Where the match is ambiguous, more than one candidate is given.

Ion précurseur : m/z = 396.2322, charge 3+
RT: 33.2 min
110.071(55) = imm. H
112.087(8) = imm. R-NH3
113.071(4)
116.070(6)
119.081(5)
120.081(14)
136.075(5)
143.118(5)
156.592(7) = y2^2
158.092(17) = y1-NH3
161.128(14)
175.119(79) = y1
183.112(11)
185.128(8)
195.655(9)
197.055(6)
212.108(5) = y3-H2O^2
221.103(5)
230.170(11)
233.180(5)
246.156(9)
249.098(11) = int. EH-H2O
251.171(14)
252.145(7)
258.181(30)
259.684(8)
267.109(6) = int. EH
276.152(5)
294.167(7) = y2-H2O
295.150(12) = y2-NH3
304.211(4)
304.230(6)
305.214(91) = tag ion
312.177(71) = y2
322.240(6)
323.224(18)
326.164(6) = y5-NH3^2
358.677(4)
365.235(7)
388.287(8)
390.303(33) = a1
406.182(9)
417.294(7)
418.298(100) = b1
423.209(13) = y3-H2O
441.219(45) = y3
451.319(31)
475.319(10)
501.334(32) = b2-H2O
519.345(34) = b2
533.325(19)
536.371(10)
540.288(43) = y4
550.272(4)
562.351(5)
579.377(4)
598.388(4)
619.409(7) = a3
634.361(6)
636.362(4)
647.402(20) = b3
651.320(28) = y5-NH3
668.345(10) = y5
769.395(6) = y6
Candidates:
  [TMTpro]-LTQVEHR, probability 99%
Elemental formula: C45[13C]7H88N14[15N]2O15 | Calculated monoisotopic mass: 1185.6791 Da | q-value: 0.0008 | Measured neutral mass: 1185.675 Da

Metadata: Species sampled: Homo sapiens. Digestion: trypsin. These are HCD spectra acquired on Orbitrap Exploris 480.